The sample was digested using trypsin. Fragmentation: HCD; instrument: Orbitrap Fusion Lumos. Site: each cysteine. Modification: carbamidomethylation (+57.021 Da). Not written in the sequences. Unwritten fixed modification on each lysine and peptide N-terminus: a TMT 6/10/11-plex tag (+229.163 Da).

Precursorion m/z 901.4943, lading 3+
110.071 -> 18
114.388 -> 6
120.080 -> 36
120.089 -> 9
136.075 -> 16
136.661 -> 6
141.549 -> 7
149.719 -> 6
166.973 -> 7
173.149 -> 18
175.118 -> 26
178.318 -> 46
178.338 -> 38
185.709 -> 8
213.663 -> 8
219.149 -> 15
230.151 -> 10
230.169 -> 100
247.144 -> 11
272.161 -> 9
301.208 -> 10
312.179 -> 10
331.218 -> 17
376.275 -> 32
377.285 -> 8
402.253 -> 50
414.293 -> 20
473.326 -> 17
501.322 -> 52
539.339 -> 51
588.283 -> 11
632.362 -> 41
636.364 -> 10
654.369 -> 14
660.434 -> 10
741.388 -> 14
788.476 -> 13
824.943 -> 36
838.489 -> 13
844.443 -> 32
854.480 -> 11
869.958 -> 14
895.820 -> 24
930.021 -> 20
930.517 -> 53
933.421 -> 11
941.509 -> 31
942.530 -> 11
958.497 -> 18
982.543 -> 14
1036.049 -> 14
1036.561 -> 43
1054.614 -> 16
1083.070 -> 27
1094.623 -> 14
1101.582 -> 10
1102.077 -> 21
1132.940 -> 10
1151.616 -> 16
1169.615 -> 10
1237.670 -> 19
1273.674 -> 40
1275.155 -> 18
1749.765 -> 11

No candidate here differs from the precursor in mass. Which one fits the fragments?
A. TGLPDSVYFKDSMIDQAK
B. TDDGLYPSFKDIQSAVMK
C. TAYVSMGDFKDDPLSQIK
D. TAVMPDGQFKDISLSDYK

Candidate D: TAVMPDGQFKDISLSDYK. Match counts for b and y ions: 4 for A, 2 for B, 3 for C and 17 for D.

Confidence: very high, 99%
Ion assignments: 376.275 y1; 539.339 y2; 654.369 y3; 741.388 y4; 854.480 y5; 941.509 y6; 1054.614 y7; 1169.615 y8; 930.021 y12++; 1036.049 y14++; 1101.582 y15++; 331.218 b1; 402.253 b2; 501.322 b3; 632.362 b4; 844.443 b6; 824.943 b11++; 636.364 y3-H2O; 1151.616 y8-H2O; 473.326 a3; 895.820 precursor-NH3+++; 120.080 F immonium; 136.075 Y immonium; 230.169 cleaved tag; 1102.077 y15++ isotope